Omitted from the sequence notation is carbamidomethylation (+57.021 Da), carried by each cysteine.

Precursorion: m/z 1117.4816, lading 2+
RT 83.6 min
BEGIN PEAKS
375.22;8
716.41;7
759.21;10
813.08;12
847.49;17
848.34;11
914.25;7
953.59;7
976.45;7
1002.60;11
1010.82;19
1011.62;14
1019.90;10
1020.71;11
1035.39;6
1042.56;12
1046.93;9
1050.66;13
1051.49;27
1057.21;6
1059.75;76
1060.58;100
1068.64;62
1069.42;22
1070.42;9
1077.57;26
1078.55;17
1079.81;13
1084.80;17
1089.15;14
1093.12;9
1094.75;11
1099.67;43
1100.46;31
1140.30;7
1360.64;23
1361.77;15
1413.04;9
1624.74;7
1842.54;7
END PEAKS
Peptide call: QSLNS[Phospho]PS[Phospho]PGETEMDLLVTR, likely or QS[Phospho]LNSPS[Phospho]PGETEMDLLVTR, unlikely
Localization is not certain.
Measured neutral mass: 2232.949 Da
Interpreted peaks, assuming the first: 1060.58 (y9-17) | 1068.64 (precursor-98^2+) | 1077.57 (y9) | 1360.64 (y12) | 847.49 (y7) | 1078.55 (y9 M+1) | 1361.77 (y12 M+1) | 813.08 (y14^2+) | 848.34 (y7 M+1) | 375.22 (y3) | 953.59 (y16^2+) | 1842.54 (b16-17) | 976.45 (y8) | 1624.74 (y14) | 716.41 (y6) | 1140.30 (b10-17)

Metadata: The sample is from Mus musculus. Sample conditions: material: hippocampus; time: 9 months of age; extract: TiO2-enriched phosphopeptides. Proteolysis: trypsin. Spectra from LTQ Orbitrap Elite, fragmentation method CID. The fragment scans are low resolution (about ±0.5 m/z).